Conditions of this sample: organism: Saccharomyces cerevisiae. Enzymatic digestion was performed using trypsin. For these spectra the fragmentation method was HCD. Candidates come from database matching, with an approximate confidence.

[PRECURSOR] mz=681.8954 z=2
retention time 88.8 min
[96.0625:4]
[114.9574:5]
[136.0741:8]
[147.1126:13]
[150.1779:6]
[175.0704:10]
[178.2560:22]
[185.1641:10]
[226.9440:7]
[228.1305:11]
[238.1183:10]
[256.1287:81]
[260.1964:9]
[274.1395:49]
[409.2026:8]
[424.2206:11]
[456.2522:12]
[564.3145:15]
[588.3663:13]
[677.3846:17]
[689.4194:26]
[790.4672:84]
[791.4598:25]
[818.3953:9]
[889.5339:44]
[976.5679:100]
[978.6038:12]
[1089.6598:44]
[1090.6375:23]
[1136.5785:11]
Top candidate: SSVLSVTTSQLIK
Estimated confidence: very strong
Chemical formula: C59H107N15O21; Theoretical neutral mass: 1361.7766 Da; Precursor error: -0.3 ppm; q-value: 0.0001; Residues whose order the peaks leave open: S9-L11
Peak annotations:
147.1126	y1
175.0704	b2
256.1287	b3-H2O
260.1964	y2
274.1395	b3
588.3663	y5
689.4194	y6
790.4672	y7
889.5339	y8
976.5679	y9
1089.6598	y10